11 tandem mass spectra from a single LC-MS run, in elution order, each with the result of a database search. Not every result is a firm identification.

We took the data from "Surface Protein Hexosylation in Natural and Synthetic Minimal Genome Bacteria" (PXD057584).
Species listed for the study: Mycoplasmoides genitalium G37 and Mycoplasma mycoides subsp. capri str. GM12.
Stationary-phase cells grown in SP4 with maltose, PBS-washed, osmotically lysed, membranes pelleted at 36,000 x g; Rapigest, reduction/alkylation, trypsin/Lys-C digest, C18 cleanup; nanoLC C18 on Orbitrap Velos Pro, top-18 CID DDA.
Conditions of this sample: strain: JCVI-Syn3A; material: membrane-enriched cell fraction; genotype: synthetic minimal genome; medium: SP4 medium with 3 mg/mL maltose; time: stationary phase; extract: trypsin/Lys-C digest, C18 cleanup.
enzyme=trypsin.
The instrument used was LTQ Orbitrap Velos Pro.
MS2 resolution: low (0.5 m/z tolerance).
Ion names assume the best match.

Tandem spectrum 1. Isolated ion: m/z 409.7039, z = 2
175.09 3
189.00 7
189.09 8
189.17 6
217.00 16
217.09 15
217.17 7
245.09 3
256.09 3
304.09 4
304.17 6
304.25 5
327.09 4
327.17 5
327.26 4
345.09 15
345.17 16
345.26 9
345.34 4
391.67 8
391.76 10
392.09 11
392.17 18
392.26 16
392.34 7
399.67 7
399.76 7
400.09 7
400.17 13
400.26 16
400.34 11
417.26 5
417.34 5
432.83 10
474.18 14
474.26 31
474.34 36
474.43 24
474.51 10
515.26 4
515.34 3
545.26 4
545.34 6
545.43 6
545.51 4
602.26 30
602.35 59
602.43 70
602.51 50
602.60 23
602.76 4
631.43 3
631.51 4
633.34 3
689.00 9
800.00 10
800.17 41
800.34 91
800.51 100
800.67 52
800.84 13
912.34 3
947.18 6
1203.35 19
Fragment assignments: y6 (602.43), y4 (474.34), b4 (345.17), y3-NH3 (400.26), b2 (217.00), a2 (189.09), y5 (545.34), y2 (304.17), y3 (417.34), b4-H2O (327.17), b6 (515.26), b3-H2O (256.09), y1 (175.09)
Plausible peptides:
- DTGAGLER - very likely
Calculated monoisotopic mass: 817.3930 Da
Matched intensity: 19%
Cleavages seen: 6 of 7
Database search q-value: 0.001

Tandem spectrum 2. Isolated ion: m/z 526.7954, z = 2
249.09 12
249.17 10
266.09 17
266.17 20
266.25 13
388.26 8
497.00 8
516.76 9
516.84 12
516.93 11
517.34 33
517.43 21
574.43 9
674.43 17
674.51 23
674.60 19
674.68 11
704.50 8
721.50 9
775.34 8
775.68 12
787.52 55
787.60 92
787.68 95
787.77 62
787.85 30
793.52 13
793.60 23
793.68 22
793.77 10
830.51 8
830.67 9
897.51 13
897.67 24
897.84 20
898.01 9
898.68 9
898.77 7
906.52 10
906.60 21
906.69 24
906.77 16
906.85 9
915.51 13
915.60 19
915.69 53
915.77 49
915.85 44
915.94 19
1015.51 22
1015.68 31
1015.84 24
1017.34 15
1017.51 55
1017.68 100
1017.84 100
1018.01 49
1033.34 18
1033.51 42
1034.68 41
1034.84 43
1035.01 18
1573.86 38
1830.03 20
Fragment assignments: y7 (787.68), y8 (915.69), p-H2O++ (517.34), b8 (906.69), y8-H2O (897.67), b7 (793.60), y6 (674.51), b2 (266.17), b7-H2O (775.68), b2-NH3 (249.17), b7-H2O++ (388.26), b6-H2O (704.50)
Plausible peptides:
- HQINQTALK - very likely
Calculated monoisotopic mass: 1051.5774 Da
Matched intensity: 20%
Cleavages seen: 5 of 8
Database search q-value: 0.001

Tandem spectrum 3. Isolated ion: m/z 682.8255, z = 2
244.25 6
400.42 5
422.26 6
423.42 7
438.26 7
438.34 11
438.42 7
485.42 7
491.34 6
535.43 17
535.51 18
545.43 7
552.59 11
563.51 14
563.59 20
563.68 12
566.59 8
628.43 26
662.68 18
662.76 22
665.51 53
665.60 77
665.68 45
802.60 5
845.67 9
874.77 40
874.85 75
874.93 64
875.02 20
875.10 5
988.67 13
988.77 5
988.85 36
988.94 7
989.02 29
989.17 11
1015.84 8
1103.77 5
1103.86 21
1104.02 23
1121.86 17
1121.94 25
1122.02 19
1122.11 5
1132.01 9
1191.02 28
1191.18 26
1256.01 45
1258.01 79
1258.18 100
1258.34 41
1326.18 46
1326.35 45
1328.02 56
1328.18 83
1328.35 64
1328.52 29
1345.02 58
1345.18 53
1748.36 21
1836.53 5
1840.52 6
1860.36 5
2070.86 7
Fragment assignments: y7 (874.85), y8 (988.85), y10 (1191.02), b10 (1121.94), y9 (1104.02), y5 (662.76), y4 (563.59), y9++ or b10-H2O++ (552.59), b5 (491.34), y3 (400.42), b8 (802.60)
Plausible peptides:
- SSSDNPDVYRPK - very likely
Calculated monoisotopic mass: 1363.6368 Da
Matched intensity: 15%
Cleavages seen: 8 of 11
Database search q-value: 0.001

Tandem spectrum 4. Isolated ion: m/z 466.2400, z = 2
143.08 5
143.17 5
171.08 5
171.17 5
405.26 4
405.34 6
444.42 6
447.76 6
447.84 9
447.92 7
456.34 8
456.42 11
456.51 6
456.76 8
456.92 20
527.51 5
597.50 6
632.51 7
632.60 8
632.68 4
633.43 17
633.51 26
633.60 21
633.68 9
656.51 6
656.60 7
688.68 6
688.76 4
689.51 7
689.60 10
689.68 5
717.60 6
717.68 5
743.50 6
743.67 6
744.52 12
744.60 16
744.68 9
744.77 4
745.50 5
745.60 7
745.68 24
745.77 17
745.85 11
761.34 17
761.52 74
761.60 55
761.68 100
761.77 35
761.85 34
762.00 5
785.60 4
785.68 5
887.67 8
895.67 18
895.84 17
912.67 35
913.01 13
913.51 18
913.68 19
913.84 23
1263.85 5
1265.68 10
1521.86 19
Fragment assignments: y6 (761.68), y5 (633.51), y6-NH3 (744.60), b6 (656.60), y6-H2O (743.67), y3 (405.34), a2 (143.17), b5 (527.51), b7 (785.68), b2 (171.17)
Plausible peptides:
- GIQDIEEK - likely

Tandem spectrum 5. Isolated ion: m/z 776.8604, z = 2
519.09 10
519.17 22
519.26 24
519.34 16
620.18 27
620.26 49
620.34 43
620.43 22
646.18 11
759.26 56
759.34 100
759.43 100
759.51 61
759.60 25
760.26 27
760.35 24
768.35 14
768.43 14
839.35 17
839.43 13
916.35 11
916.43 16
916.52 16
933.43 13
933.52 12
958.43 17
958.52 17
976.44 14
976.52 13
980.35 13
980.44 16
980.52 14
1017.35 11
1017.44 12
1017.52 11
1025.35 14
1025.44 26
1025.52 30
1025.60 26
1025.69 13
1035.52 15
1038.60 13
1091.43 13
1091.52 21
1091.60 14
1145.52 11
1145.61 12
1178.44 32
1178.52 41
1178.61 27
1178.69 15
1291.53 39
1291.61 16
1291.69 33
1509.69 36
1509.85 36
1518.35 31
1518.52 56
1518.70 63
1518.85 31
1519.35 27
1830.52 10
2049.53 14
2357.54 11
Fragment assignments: y5 (620.26), y10 (1178.52), y11 (1291.53), y4 (519.26), y9 (1091.52), y8-H2O (958.52), b8-NH3 (916.43), y8 (976.44), b8 (933.43), b9-NH3 (1017.44), y11++ (646.18)
Plausible peptides:
- FNLSDDQITSEQR - likely

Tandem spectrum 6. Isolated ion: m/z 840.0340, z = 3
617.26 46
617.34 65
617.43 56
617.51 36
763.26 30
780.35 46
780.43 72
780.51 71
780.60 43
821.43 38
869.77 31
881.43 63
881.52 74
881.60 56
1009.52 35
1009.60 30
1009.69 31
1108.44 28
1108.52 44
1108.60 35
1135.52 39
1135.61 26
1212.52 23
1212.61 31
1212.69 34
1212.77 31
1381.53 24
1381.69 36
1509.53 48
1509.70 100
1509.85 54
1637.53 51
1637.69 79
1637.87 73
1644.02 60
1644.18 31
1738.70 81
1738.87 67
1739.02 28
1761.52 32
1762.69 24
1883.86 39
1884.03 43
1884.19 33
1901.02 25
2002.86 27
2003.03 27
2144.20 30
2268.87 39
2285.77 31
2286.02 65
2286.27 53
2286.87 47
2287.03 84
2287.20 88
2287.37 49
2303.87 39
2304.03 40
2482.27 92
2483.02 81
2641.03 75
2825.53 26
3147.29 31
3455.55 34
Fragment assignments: b13 (1509.70), b15 (1738.70), b14 (1637.69), y8 (881.52), y7 (780.43), y6 (617.34), b19++ (1108.52), y20 (2304.03), b11 (1381.69), y9 (1009.52), b15++ (869.77), y19 (2144.20), b17 (2002.86)
Plausible peptides:
- DVC[Carbamidomethyl]SNC[Carbamidomethyl]HPFYTGAQTYTNVAGR - very likely
Calculated monoisotopic mass: 2517.0801 Da
Matched intensity: 24%
Cleavages seen: 9 of 21
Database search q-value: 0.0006

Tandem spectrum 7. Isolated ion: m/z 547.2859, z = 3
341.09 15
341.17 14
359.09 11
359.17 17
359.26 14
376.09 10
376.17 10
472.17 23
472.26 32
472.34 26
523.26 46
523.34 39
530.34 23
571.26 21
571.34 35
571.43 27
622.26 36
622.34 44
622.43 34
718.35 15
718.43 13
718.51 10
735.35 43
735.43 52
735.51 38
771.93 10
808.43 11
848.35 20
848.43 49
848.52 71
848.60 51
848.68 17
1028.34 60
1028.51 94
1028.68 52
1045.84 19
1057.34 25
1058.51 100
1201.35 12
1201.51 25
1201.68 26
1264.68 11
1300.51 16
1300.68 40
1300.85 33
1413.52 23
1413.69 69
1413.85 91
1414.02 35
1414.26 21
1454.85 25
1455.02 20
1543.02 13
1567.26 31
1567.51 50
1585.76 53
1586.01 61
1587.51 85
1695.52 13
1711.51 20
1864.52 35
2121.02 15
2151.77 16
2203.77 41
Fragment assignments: y12 (1413.85), y11 (1300.68), y4 (472.26), y10 (1201.68), y3 (359.17), y3-H2O (341.17), y13 (1543.02), b11-NH3 (1264.68), y13++ (771.93), y6++ (376.09)
Plausible peptides:
- PEIVGQEHYDIALR - toss-up

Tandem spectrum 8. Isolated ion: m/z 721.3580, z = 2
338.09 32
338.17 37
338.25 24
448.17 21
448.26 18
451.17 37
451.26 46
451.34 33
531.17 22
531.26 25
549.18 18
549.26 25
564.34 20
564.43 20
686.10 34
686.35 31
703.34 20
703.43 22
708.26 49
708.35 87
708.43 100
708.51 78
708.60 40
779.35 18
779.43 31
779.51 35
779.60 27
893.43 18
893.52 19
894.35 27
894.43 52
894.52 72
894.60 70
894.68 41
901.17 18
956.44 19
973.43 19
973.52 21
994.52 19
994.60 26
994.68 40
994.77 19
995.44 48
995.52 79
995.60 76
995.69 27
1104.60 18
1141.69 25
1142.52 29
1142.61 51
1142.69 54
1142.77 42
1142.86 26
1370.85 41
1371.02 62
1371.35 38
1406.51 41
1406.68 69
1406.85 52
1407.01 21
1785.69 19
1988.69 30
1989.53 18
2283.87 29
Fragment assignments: y6 (708.43), y3 (451.26), y9 (994.68), y2 (338.17), y7 (779.51), y10 (1141.69), b5-H2O (531.26), b5 (549.26), b10-H2O (973.52), b4 (448.17), y4 (564.34), y8 (893.52), b11 (1104.60)
Plausible peptides:
- DGQFTNAGSIIYR - very likely
Calculated monoisotopic mass: 1440.6997 Da
Matched intensity: 19%
Cleavages seen: 8 of 12
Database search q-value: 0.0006

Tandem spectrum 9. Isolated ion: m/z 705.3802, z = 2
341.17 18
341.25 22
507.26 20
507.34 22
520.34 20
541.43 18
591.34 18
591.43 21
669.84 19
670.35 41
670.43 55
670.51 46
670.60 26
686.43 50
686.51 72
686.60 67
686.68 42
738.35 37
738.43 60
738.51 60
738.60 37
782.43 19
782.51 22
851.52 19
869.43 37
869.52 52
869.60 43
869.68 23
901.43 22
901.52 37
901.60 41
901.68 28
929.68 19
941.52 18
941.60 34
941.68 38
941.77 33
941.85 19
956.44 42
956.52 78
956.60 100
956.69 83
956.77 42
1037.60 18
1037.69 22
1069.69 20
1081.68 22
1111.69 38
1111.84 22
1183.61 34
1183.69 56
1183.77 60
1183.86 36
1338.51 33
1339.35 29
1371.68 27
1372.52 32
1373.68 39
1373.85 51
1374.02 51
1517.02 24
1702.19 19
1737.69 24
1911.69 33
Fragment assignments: y8 (956.60), y10 (1183.77), y7 (869.52), y6 (782.51), b3 (341.25), y9 (1069.69), y7-H2O (851.52), b5 (541.43)
Plausible peptides:
- IINLSSYTEIEK - likely

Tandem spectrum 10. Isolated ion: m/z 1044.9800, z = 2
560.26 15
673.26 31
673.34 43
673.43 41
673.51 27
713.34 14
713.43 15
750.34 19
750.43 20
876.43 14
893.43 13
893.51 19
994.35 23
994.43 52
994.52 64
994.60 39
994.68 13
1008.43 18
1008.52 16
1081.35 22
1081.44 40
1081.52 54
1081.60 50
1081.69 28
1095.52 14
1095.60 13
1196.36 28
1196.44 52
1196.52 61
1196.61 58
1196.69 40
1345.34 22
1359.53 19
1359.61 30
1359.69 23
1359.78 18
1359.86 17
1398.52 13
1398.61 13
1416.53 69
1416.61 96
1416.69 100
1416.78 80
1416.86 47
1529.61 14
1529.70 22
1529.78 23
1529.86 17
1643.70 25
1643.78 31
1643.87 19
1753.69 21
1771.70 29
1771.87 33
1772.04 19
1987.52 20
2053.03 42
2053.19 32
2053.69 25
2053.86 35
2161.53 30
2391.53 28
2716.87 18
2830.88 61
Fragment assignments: y12 (1416.69), y8 (994.52), y10 (1196.52), y9 (1081.52), b5 (673.34), y15 (1771.87), y14 (1643.78), y11 (1359.61), y13 (1529.78), y15-H2O (1753.69), y6 (750.43), b7 (893.51), b8 (1008.43), b4 (560.26), b6-NH3 (713.43), b7-NH3 (876.43), b9 (1095.52)
Plausible peptides:
- [Carbamidomethyl]-FLQNLGYDSPFSEEETR - likely

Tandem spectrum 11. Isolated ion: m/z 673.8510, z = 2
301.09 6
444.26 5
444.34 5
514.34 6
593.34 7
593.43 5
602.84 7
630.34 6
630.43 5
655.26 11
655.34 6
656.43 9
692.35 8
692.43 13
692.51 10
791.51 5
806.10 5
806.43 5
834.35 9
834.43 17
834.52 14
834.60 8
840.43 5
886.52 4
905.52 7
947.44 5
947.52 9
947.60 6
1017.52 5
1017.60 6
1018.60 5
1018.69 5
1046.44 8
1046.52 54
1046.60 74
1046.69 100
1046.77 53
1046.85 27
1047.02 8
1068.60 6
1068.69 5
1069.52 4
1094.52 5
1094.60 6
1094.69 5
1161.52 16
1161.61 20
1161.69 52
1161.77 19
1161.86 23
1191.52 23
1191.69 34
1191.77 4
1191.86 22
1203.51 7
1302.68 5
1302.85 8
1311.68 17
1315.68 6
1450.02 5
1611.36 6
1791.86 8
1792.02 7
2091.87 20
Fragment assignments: y10 (1046.69), y11 (1161.69), y6 (692.43), b7 (655.26), y5 (593.34), b3 (301.09), y7 (791.51)
Plausible peptides:
- NADPASVVFDAIK - likely